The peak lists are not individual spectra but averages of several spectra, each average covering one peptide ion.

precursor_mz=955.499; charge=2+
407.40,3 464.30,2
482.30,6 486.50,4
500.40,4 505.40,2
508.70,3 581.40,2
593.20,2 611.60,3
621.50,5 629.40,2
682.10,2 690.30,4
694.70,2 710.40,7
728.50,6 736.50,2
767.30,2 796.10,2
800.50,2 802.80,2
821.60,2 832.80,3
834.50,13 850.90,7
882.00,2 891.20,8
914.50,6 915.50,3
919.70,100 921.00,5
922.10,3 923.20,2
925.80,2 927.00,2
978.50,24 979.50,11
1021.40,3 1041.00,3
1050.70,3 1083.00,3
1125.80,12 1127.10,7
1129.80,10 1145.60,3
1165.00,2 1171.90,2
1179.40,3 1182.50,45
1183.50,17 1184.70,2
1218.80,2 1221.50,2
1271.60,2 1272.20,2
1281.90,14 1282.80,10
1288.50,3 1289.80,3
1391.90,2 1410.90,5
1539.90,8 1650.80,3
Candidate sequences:
1. ELKEEVGFGANDLTFLK 0.99
Chemical formula: C87H136N20O28
Theoretical neutral mass: 1908.9833 Da
Share of listed intensity explained: 50%
Backbone bonds with an ion: 12 of 16
Stretches of unproven order: G9-N11, L13-T14, L16-K17
Fragment ions:
407.40 y3
621.50 y5
736.50 y6
978.50 y9
1125.80 y10
1182.50 y11
1281.90 y12
1410.90 y13
1539.90 y14
834.50 y15^2+
891.20 y16^2+
500.40 b4
629.40 b5
728.50 b6
1289.80 b12
1650.80 b15
482.30 b4-H2O
611.60 b5-H2O
710.40 b6-H2O
914.50 b8-H2O
979.50 y9 isotope
1183.50 y11 isotope
1282.80 y12 isotope

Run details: The biological material was derived from Escherichia coli. Fragmentation used: CID. Fragment m/z values are accurate only to about 0.5.